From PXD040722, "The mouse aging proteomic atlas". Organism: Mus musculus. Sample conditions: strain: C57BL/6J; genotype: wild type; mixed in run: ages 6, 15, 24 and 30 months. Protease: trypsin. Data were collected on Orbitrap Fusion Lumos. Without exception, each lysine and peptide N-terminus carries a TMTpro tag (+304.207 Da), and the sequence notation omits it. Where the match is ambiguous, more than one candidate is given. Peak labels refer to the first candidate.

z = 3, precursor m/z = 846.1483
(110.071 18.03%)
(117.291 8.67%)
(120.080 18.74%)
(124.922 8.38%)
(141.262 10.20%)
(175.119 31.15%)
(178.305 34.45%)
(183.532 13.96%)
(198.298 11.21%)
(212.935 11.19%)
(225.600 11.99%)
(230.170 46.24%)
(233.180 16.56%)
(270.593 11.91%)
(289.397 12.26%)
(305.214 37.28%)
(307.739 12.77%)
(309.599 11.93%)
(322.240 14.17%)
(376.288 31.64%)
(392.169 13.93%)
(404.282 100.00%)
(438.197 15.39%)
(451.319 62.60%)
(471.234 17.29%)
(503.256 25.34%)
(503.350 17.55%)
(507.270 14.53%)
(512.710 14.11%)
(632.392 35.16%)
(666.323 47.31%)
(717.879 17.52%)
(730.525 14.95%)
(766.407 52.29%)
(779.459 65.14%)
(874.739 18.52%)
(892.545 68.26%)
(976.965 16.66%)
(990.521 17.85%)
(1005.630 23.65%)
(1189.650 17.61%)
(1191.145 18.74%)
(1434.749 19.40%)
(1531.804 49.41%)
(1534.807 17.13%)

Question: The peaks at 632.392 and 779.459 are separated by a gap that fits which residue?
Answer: The separation is 147.067, consistent with phenylalanine (F) at residue mass 147.068.

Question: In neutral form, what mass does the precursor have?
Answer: 2535.423 Da, where the mass equals 3 times (m/z − 1.00728).

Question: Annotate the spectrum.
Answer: 120.080 is immonium F, 175.119 is y1, 305.214 is cleaved tag, 376.288 is a1, 404.282 is b1, 503.256 is y5, 503.350 is b2, 632.392 is b3, 717.879 is y11(2+), 766.407 is y12(2+), 779.459 is b4, 892.545 is b5, 1005.630 is b6, 1434.749 is y11, 1531.804 is y12

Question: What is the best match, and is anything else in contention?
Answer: VVEFLLPPDKESAPSSGR, 99%

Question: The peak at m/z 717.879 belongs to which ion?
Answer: m/z 717.879 = y11(2+); the last 11 residues (PDKESAPSSGR), charge 2+.

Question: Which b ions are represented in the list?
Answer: b1, b2, b3, b4, b5 and b6.